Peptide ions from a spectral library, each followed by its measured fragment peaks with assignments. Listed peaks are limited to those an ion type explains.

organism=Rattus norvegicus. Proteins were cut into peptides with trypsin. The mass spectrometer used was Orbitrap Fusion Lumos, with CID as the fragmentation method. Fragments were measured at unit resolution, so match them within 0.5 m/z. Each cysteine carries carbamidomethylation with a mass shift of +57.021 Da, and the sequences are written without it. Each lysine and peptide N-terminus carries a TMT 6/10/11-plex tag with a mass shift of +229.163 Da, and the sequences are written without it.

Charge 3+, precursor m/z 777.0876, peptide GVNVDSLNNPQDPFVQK
376.26 | 170 <y1> / 424.29 | 260 <y5++> / 486.22 | 56 <y2-H2O> / 504.29 | 522 <y2> / 571.77 | 326 <b9++> /
594.36 | 999 <y8++> / 599.35 | 63 <b4> / 603.39 | 152 <y3> / 620.31 | 58 <b10++> / 651.24 | 110 <y9++> /
684.16 | 97 <b11++> / 708.48 | 116 <y10++> / 714.45 | 58 <b5> / 733.19 | 352 <b12-H2O++> / 741.85 | 388 <b12++> /
750.31 | 51 <y4> / 790.31 | 54 <b13++> / 847.51 | 871 <y5> / 848.35 | 75 <y5 iso1> / 863.96 | 200 <b14++> /
904.71 | 124 <b15-H2O++> / 913.50 | 536 <b15++> / 962.55 | 168 <y6> / 968.75 | 91 <b16-H2O++> / 977.56 | 88 <b16++> /
1028.55 | 155 <b8> / 1125.58 | 112 <b9-NH3> / 1142.60 | 799 <b9> / 1143.57 | 136 <b9 iso1> / 1187.70 | 193 <y8> /
1367.69 | 58 <b11> / 1482.81 | 234 <b12>
Chance of being right: 99%

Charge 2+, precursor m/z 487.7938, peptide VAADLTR
175.13 | 401 <y1> / 259.18 | 139 <y2-NH3> / 276.13 | 108 <y2> / 389.31 | 103 <y3> / 443.29 | 163 <a3> /
471.38 | 180 <b3> / 478.78 | 999 <parent-H2O++> / 586.24 | 559 <b4> / 699.34 | 618 <b5> / 782.43 | 131 <b6-H2O> /
800.45 | 816 <b6>
Chance of being right: 99%

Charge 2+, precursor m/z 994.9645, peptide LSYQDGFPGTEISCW
365.20 | 26 <y2> / 452.17 | 51 <y3> / 565.18 | 28 <y4> / 566.11 | 13 <y4 iso1> / 694.35 | 22 <y5> /
695.30 | 12 <y5 iso1> / 721.39 | 41 <b4> / 722.52 | 23 <b4 iso1> / 795.35 | 14 <y6> / 836.42 | 28 <b5> /
837.47 | 18 <b5 iso1> / 893.37 | 40 <b6> / 894.46 | 17 <b6 iso1> / 931.38 | 54 <y8-H2O> / 949.41 | 877 <y8> /
1040.54 | 999 <b7> / 1194.56 | 13 <b9> / 1295.66 | 28 <b10> / 1424.73 | 48 <b11> / 1537.81 | 80 <b12>
Chance of being right: 99%